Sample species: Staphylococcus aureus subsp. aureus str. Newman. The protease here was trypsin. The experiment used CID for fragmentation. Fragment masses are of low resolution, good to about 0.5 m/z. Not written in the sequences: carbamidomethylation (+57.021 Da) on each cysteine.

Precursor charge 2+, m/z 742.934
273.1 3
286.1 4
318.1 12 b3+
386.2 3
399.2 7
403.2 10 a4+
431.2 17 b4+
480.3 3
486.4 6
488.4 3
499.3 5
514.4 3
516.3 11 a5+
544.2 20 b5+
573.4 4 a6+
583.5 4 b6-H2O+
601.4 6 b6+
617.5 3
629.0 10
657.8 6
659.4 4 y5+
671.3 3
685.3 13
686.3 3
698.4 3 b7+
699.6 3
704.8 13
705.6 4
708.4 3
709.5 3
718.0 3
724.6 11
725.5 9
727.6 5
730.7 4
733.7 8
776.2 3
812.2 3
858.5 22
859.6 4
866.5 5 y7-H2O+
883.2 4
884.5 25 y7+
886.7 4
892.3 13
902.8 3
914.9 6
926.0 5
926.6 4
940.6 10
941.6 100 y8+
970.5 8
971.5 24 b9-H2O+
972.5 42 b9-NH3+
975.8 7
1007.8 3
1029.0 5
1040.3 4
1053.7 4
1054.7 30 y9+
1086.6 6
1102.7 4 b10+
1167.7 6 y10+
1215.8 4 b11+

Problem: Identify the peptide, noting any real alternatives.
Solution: IGFLLGPQYLIDK(+8) (99%)